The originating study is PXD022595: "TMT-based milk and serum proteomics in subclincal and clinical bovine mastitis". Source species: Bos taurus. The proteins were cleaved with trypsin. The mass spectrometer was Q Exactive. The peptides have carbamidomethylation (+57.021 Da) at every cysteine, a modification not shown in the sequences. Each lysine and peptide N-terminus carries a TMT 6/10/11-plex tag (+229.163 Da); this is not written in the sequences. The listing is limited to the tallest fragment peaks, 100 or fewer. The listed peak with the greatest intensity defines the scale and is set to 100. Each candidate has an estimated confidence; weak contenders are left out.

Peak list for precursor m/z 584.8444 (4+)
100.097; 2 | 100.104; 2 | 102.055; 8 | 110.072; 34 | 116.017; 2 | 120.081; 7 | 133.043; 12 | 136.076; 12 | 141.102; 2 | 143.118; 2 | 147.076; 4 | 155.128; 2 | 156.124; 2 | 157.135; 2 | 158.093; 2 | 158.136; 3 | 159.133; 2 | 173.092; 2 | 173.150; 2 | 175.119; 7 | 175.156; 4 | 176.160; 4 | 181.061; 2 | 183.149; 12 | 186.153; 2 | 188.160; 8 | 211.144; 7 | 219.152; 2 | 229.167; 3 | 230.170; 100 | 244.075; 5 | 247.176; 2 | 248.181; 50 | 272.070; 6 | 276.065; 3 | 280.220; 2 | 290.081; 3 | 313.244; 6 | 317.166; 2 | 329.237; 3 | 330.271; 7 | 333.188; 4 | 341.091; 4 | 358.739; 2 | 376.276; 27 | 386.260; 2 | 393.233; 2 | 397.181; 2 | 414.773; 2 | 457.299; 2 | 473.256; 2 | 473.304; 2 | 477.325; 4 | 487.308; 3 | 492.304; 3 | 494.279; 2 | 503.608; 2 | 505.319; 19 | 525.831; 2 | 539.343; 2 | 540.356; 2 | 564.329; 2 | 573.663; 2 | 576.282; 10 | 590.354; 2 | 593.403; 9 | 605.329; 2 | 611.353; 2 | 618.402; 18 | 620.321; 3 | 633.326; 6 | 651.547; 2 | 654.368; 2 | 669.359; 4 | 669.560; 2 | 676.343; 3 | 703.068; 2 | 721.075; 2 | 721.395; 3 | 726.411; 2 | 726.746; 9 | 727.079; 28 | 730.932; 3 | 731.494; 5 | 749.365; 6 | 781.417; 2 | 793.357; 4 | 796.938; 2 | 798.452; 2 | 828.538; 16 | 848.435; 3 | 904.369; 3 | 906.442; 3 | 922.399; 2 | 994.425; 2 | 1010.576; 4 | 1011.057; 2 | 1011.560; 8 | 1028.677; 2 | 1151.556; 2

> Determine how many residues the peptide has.
A total of 11 residues.

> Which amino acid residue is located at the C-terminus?
Lysine (K)

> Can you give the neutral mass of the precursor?
From (m/z − 1.00728) × 4 we get 2335.348 Da.

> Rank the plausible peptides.
KECCDKPLLEK
Est. probability: 0.99

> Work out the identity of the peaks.
immonium E (102.055), immonium C(cam) (133.043), whole tag (230.170), b_2^2 (358.739), y_1 (376.276), y_5^2 (414.773), y_2-H2O (487.308), b_6^3 (503.608), y_2 (505.319), b_5^2 (576.282), y_6^2 (593.403), b_9^3 (611.353), y_3 (618.402), CDK internal (633.326), b_10^3 (654.368), y_8^2 (730.932), CCDK internal (793.357), y_5 (828.538), b_5 (1151.556)